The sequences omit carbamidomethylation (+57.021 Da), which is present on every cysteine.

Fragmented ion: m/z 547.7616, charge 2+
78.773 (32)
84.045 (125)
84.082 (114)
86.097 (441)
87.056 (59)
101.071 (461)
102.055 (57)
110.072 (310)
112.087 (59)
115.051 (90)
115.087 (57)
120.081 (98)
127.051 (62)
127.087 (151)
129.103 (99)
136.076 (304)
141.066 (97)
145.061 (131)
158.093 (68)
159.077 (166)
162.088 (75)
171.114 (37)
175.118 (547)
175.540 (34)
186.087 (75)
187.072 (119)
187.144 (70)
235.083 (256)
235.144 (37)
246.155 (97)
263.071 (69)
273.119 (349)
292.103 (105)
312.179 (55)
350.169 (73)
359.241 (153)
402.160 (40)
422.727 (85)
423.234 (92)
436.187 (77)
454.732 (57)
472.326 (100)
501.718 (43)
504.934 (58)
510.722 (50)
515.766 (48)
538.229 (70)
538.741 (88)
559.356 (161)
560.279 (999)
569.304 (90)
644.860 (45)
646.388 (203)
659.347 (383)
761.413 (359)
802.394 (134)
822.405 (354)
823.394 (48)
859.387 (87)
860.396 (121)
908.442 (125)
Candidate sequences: {"GEM(ox)DSSIAIR": "firm, 99%"}
Mods: oxidation on M3; Molecular formula: C43H75N13O18S; Precursor mass error: +1.2 ppm; Explained intensity: 32%; Observed mass: 1093.509 Da
Marked peaks:
- 84.045: imm E-H2O
- 86.097: imm L/I
- 102.055: imm E
- 112.087: imm R-NH3
- 158.093: y1-NH3
- 159.077: a2
- 175.118: y1
- 187.072: b2
- 359.241: y3
- 422.727: y8-CH4SO(2+)
- 454.732: y8(2+)
- 472.326: y4
- 515.766: precursor-CH4SO(2+)
- 559.356: y5
- 646.388: y6
- 761.413: y7
- 908.442: y8

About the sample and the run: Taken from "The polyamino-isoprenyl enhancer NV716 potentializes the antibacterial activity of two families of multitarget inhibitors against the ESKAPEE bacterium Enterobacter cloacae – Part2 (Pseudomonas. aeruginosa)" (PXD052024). In terms of species, the sample is from Pseudomonas aeruginosa BWHPSA046. Conditions of this sample: strain: PAO1; material: total cell lysate; extract: streptavidin enrichment of desthiobiotin-clicked proteins. Proteins were subjected to digestion with trypsin. Measured on Q Exactive Plus. Note that fragments of known charge are reported as if singly charged.